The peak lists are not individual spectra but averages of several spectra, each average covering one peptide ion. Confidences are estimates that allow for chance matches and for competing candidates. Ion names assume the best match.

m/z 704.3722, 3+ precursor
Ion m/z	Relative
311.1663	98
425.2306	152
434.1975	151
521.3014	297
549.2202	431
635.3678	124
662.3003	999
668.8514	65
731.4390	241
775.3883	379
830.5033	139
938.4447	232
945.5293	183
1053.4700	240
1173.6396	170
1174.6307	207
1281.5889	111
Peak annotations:
434.1975 → y4
549.2202 → y5
662.3003 → y6
775.3883 → y7
938.4447 → y8
1053.4700 → y9
1281.5889 → y11
311.1663 → b3
521.3014 → b5
731.4390 → b7
830.5033 → b8
945.5293 → b9
1173.6396 → b11
425.2306 → PLVD internal
635.3678 → PIPLVD internal
1174.6307 → b11 iso1
Proposed sequence: NPVPIPLVDIDYLIDSDGR
Match probability: 0.99
Calculated mass: 2110.0946 Da
Bonds covered: 11 of 18

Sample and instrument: The analysed material came from Zea mays. The method of fragmentation was CID.